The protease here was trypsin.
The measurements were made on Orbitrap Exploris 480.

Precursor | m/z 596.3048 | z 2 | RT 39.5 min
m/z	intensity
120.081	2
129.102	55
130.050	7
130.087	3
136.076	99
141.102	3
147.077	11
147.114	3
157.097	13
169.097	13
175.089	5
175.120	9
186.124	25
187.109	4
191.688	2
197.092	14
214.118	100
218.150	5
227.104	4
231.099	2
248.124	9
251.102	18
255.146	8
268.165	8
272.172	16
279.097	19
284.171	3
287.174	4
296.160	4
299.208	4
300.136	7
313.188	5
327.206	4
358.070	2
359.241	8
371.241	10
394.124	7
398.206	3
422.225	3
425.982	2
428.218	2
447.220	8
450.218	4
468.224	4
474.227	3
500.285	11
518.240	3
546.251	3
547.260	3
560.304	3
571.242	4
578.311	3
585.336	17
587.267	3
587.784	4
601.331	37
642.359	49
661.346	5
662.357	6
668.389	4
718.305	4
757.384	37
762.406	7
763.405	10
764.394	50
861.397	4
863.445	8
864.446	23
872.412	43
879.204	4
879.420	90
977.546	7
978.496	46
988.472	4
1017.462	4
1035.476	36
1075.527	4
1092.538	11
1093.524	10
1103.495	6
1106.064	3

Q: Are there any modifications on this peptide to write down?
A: None to report.

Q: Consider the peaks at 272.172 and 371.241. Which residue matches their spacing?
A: The difference is 99.069, which corresponds to valine (V), residue mass 99.068.

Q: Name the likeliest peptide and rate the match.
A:
* VNVDYTEVPR (99%)

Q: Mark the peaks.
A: 136.076 imm(Y); 175.120 y1; 186.124 a2; 197.092 b2-NH3; 214.118 b2; 231.099 int. TE; 251.102 int. DY-CO; 255.146 y2-NH3; 272.172 y2; 279.097 int. DY; 296.160 b3-NH3; 313.188 b3; 371.241 y3; 428.218 b4; 500.285 y4; 587.784 parent-NH3 2+; 601.331 y5; 764.394 y6; 879.420 y7; 978.496 y8; 1092.538 y9
Probable co-eluting peptide: GVYDDGPEALR (2+), giving 157.097 b2; 359.241 y3; 585.336 y5; 642.359 y6; 757.384 y7; 872.412 y8; 1035.476 y9